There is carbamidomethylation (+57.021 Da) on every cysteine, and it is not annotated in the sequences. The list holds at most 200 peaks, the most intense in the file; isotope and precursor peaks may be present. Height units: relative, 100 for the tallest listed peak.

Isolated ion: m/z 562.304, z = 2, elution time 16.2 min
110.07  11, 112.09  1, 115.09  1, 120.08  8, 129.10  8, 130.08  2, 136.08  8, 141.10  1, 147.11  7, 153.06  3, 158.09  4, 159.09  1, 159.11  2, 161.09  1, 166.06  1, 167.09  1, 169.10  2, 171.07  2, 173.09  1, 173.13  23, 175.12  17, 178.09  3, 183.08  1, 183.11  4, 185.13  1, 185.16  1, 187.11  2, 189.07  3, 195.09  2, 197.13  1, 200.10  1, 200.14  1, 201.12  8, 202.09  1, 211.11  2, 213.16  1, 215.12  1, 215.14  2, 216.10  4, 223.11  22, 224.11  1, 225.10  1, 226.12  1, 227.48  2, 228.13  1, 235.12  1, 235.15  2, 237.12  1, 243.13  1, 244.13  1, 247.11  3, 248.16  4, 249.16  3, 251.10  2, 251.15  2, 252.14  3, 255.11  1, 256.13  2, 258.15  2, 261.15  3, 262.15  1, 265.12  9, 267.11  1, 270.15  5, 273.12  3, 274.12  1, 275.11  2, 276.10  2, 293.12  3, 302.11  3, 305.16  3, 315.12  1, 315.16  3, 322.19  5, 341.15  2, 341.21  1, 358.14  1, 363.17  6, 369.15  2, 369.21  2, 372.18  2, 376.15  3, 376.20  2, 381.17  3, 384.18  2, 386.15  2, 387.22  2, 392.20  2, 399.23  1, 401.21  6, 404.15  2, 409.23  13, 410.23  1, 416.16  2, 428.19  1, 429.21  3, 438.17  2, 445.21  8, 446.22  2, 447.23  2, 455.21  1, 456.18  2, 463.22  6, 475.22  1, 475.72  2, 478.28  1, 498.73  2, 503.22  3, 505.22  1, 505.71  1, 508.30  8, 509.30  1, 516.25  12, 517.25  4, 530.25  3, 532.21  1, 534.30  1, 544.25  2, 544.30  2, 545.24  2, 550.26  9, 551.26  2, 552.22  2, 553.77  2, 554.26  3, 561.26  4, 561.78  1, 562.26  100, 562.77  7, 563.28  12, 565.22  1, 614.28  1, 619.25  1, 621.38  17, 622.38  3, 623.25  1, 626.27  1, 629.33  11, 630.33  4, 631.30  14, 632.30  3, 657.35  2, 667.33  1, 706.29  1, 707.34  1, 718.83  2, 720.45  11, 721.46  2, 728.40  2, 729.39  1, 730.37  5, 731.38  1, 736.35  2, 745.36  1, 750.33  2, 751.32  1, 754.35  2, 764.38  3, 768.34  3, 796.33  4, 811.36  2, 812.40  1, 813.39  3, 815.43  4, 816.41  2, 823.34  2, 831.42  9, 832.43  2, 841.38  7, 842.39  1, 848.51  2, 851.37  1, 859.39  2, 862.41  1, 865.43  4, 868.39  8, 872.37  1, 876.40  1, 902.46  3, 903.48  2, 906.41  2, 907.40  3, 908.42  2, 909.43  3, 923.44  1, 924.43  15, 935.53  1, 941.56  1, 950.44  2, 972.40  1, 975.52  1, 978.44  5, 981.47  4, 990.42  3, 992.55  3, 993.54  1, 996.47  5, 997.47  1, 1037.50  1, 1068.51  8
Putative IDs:
* MGSQVIVPHR: very strong, 99%
Theoretical neutral mass: 1122.5968 Da
Intensity explained: 15%
Backbone bonds with an ion: 8 of 9
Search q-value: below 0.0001
Order not shown by the fragments: P8-H9
Peak identities: 175.12 -> y1 | 409.23 -> y3 | 508.30 -> y4 | 621.38 -> y5 | 720.45 -> y6 | 848.51 -> y7 | 935.53 -> y8 | 992.55 -> y9 | 189.07 -> b2 | 276.10 -> b3 | 404.15 -> b4 | 503.22 -> b5 | 158.09 -> y1-NH3 | 392.20 -> y3-NH3 | 975.52 -> y9-NH3 | 386.15 -> b4-H2O | 255.11 -> internal-GSQ-H2O | 273.12 -> internal-GSQ | 315.16 -> internal-SQV | 372.18 -> internal-GSQV | 110.07 -> imm. H | 112.09 -> imm. R-NH3 | 410.23 -> y3 iso1 | 509.30 -> y4 iso1 | 721.46 -> y6 iso1

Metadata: The sample derives from Bos taurus. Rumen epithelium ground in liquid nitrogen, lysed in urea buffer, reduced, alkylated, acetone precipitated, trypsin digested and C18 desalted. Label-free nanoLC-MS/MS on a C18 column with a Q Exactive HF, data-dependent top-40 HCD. Conditions of this sample: strain: Holstein; material: rumen epithelium. The proteins had been digested by trypsin. MS2 spectra: HCD, acquired on Q Exactive HF.